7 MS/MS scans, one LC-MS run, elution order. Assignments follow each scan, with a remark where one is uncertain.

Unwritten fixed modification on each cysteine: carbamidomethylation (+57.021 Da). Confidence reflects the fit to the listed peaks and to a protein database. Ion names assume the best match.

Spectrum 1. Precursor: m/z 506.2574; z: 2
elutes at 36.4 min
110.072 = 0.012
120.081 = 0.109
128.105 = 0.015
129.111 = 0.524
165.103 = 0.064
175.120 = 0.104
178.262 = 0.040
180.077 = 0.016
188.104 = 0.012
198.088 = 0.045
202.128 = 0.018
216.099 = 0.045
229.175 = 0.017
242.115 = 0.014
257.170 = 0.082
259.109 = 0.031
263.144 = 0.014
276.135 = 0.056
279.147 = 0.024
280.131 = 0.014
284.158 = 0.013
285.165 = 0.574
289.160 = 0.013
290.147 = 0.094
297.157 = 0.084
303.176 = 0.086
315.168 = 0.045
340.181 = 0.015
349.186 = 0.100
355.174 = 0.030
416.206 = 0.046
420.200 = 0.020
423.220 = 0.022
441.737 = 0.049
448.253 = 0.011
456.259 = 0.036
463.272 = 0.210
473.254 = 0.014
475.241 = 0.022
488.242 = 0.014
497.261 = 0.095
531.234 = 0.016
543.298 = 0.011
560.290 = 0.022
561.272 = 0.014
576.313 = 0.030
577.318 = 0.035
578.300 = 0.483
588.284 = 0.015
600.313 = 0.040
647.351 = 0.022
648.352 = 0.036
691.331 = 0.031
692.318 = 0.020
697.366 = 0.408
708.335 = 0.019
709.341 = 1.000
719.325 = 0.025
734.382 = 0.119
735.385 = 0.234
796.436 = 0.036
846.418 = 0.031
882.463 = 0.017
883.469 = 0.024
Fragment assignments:
  175.12 y1 +R
  448.25 y4 +SVS
  576.31 y6 +GA
  647.35 y7 +A
  734.38 y8 +S
  276.14 b2 +FQ
  259.11 b2-NH3
  120.08 immonium F
  577.32 y6 isotope
  648.35 y7 isotope
  735.39 y8 isotope
Candidate: FQSAGASVSR selected as M+2
Estimated confidence: doubtful, 30%
Next best: -

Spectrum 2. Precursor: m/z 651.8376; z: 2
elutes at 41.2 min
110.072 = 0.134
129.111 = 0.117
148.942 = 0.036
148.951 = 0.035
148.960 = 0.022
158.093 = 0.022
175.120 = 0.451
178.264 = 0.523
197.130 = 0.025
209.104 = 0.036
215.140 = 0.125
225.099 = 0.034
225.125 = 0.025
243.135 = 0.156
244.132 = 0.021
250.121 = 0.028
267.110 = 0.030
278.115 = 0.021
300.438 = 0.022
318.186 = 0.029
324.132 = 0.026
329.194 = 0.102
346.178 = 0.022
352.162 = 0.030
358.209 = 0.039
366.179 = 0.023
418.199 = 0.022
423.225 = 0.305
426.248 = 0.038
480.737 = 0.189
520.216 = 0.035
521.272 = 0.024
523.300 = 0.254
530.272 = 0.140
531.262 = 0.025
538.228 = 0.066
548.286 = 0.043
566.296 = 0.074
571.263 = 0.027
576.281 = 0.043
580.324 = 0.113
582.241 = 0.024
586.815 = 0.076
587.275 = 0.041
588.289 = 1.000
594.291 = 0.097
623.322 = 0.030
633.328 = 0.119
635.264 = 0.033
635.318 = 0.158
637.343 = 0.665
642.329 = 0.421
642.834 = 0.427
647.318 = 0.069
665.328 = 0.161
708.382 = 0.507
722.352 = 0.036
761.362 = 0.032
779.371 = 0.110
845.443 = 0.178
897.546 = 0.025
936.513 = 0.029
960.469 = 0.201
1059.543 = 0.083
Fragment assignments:
  175.12 y1 +R
  329.19 y3 +PG
  426.25 y4 +P
  523.30 y5 +P
  580.32 y6 +G
  637.34 y7 +G
  708.38 y8 +A
  845.44 y9 +H
  423.23 y9++
  960.47 y10 +D
  480.74 y10++
  1059.54 y11 +V
  530.27 y11++
  586.82 y12++ +L
  243.14 b2 +EL
  594.29 b5 +VDH
  665.33 b6 +A
  722.35 b7 +G
  779.37 b8 +G
  158.09 y1-NH3
  346.18 y8-NH3++
  521.27 y11-H2O++
  225.13 b2-H2O
  576.28 b5-H2O
  647.32 b6-H2O
  761.36 b8-H2O
  215.14 a2
  566.30 a5
  642.33 p-H2O++
  209.10 int HA
  324.13 int DHA
  352.16 int VDH
  110.07 immonium H
  642.83 p-H2O++ isotope
Candidate: ELVDHAGGPPPGR selected as M+1
Estimated confidence: confident, 99%
Next best: -

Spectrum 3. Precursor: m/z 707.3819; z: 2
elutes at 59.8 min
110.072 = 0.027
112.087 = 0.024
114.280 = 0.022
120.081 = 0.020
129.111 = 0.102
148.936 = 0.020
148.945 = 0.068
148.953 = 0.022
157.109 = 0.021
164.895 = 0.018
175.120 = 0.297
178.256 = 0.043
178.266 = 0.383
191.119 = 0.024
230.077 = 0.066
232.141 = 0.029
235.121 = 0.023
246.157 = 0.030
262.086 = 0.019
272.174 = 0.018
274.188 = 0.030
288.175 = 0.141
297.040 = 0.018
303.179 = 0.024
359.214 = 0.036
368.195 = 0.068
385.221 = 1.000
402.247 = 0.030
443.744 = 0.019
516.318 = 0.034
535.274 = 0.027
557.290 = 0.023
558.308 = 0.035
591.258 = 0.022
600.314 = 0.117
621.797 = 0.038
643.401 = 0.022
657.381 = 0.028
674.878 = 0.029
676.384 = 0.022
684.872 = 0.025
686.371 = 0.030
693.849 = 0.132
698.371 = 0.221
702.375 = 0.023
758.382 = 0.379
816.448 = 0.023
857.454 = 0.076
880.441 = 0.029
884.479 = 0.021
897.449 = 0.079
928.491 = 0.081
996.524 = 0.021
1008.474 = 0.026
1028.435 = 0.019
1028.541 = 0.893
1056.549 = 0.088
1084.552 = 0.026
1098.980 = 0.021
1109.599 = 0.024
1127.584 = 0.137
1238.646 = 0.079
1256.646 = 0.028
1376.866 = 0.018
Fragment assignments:
  175.12 y1 +R
  516.32 y4 +VLE
  702.38 y6 +GE
  1028.54 y9 +PQT
  1256.65 y11 +ID
  385.22 b3 +RID
  897.45 b8
  996.52 b9 +V
  1109.60 b10 +L
  1238.65 b11 +E
  157.11 y1-H2O
  368.20 b3-NH3
  698.37 p-NH3++
  112.09 immonium R-NH3
Candidate: RIDPQTGEVLER selected as M+1
Estimated confidence: confident, 99%
Next best: -

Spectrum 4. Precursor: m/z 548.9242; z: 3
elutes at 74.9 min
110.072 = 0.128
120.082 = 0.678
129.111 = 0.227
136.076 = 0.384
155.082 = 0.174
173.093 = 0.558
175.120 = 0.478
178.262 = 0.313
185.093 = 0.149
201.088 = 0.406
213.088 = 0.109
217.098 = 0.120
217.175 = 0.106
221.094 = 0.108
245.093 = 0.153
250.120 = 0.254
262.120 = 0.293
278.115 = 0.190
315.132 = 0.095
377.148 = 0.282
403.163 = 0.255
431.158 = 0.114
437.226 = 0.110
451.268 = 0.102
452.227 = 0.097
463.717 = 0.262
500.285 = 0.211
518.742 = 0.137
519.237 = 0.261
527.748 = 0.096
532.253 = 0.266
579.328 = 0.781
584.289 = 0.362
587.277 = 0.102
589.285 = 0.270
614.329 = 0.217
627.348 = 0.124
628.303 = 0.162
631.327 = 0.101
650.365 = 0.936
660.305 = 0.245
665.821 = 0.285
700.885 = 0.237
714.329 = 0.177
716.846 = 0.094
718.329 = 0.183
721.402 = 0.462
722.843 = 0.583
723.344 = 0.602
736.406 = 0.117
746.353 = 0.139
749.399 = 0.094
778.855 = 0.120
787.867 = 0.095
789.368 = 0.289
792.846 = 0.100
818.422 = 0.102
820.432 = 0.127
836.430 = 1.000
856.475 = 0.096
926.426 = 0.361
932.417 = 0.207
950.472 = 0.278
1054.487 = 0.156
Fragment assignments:
  175.12 y1 +R
  452.23 y3 +YN
  589.29 y4 +H
  718.33 y5 +E
  789.37 y6 +A
  926.43 y7 +H
  463.72 y7++
  1054.49 y8 +Q
  527.75 y8++
  584.29 y9++ +L
  665.82 y10++ +Y
  722.84 y11++ +N
  201.09 b2 +AE
  315.13 b3 +N
  518.74 y8-H2O++
  519.24 y8-NH3++
  714.33 y11-NH3++
  778.86 y12-NH3++
  173.09 a2
  110.07 immonium H
  136.08 immonium Y
  723.34 y11++ isotope
Candidate: AENYLQHAEHYNR
Estimated confidence: confident, 99%
Next best: -

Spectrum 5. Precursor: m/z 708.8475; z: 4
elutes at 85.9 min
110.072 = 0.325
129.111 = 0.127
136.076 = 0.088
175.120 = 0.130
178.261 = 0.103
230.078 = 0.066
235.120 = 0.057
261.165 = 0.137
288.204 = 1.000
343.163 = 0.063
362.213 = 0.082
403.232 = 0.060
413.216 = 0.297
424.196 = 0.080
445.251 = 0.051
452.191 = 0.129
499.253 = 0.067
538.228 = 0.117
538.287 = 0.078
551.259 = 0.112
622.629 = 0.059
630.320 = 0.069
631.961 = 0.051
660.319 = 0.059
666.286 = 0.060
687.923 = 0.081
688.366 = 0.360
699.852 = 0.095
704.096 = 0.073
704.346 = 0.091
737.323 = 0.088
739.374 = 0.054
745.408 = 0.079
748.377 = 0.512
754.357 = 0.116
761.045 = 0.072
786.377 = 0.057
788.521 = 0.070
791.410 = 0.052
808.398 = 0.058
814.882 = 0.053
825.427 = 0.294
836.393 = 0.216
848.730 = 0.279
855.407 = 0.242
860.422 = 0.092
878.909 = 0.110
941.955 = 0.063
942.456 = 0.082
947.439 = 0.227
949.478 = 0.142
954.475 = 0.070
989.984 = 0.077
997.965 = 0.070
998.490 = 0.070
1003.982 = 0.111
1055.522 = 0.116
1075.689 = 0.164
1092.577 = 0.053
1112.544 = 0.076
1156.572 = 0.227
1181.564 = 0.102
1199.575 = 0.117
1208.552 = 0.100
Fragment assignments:
  175.12 y1 +R
  288.20 y2 +L
  403.23 y3 +D
  688.37 y6 +GID
  825.43 y7 +H
  413.22 y7++
  538.29 y9++ +HI
  699.85 y12++ +HAD
  748.38 y13++ +P
  499.25 y13+++
  860.42 y15++ +SH
  941.96 y16++ +Y
  998.49 y17++ +L
  761.05 y20+++ +DAV
  452.19 b5
  551.26 b6 +V
  666.29 b7 +D
  737.32 b8 +A
  836.39 b9 +V
  949.48 b10 +L
  1112.54 b11 +Y
  1199.58 b12 +S
  878.91 b17++
  947.44 b18++ +H
  631.96 b18+++
  1003.98 b19++ +I
  848.73 b24+++
  808.40 y7-NH3
  739.37 y13-H2O++
  989.98 y17-NH3++
  1181.56 b12-H2O
  424.20 a5
  704.10 p-H2O++++
  704.35 p-NH3++++
  235.12 int HP
  110.07 immonium H
  136.08 immonium Y
  942.46 y16++ isotope
Candidate: AGADHVDAVLYSHPHADHIHGIDDLR selected as M+1
Estimated confidence: confident, 99%
Next best: -

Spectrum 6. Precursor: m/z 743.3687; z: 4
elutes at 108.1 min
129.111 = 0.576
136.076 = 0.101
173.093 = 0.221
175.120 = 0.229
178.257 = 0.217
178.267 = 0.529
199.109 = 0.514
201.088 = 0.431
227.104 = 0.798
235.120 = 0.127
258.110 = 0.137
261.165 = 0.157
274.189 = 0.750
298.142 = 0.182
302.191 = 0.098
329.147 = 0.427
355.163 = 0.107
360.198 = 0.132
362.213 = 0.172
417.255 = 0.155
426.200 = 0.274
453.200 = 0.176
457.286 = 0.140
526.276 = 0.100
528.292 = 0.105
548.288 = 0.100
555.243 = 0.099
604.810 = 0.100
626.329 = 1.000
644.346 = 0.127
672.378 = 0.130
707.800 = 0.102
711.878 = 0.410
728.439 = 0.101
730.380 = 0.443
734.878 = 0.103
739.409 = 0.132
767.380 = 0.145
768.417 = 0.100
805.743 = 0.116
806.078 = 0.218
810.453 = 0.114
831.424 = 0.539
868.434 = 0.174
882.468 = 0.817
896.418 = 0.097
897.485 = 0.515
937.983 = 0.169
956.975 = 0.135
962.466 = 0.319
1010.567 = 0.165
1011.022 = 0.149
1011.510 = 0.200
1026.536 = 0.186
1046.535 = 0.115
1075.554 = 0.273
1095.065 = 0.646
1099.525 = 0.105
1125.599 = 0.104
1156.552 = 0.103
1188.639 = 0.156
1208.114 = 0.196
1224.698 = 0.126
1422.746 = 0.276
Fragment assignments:
  175.12 y1 +R
  274.19 y2 +V
  526.28 y4 +HD
  831.42 y7 +PAH
  962.47 y8 +M
  1075.55 y9 +I
  1188.64 y10 +L
  1422.75 y12 +PH
  711.88 y12++
  768.42 y13++ +L
  882.47 y15++ +PM
  1011.02 y17++ +EQ
  1046.54 y18++ +A
  1095.07 y19++ +P
  730.38 y19+++
  1208.11 y21++ +PE
  805.74 y21+++
  201.09 b2 +AE
  329.15 b3 +Q
  426.20 b4 +P
  555.24 b5 +E
  937.98 y16-NH3++
  173.09 a2
  199.11 int PE-CO
  227.10 int PE
  235.12 int PH
  258.11 int EQ
  298.14 int EPA
  355.16 int EQP
  453.20 int PEPE
  806.08 y21+++ isotope
Candidate: AEQPEPEPAEQPMLPHLIMPAHHDVR selected as M+1
Estimated confidence: confident, 99%
Next best: -

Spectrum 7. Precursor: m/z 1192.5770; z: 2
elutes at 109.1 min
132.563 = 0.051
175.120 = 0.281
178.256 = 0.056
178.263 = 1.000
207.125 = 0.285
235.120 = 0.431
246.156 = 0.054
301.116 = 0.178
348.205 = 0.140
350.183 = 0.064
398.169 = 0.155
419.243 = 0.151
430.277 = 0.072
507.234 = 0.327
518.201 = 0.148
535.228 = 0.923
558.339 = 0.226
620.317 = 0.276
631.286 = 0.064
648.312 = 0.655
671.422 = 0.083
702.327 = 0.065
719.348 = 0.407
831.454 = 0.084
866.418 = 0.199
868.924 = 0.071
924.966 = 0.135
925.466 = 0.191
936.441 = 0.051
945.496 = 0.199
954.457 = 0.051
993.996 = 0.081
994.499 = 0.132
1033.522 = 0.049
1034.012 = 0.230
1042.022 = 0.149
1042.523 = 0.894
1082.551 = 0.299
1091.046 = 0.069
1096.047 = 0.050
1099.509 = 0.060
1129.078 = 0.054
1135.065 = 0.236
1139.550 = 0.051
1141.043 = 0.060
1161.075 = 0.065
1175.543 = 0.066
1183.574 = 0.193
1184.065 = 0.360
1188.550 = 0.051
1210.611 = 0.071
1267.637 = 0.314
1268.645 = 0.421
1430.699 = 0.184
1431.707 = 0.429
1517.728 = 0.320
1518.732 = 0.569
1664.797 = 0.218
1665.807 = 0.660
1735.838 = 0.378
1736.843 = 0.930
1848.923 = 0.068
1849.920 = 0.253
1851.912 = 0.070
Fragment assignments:
  175.12 y1 +R
  246.16 y2 +A
  430.28 y4 +AL
  558.34 y6 +GA
  671.42 y7 +I
  831.45 y8 +C
  945.50 y9 +N
  1082.55 y10 +H
  1210.61 y11 +Q
  1267.64 y12 +G
  1430.70 y13 +Y
  1517.73 y14 +S
  1664.80 y15 +F
  1735.84 y16 +A
  1848.92 y17 +L
  924.97 y17++
  1042.02 y19++ +PH
  301.12 b3 +DAN
  398.17 b4 +P
  535.23 b5 +H
  648.31 b6 +L
  719.35 b7 +A
  866.42 b8 +F
  518.20 b5-NH3
  631.29 b6-NH3
  702.33 b7-NH3
  507.23 a5
  620.32 a6
  207.13 int PH-CO
  235.12 int PH
  348.21 int PHL
  419.24 int PHLA
  925.47 y17++ isotope
  1042.52 y19++ isotope
  1268.65 y12 isotope
  1431.71 y13 isotope
  1518.73 y14 isotope
  1665.81 y15 isotope
  1736.84 y16 isotope
  1849.92 y17 isotope
Candidate: DANPHLAFSYGQHNCIGAALAR selected as M+1
Estimated confidence: confident, 99%
Next best: -

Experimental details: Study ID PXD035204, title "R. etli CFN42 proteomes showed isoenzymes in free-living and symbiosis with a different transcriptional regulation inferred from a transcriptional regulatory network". Organism(s): Rhizobium etli CFN 42. The sample: strain: CFN42; material: bacteroids from root nodules; setting: symbiosis with Phaseolus vulgaris; time: 18 days post-inoculation. Digestion protease: trypsin. Instrument: LTQ; fragmentation: HCD.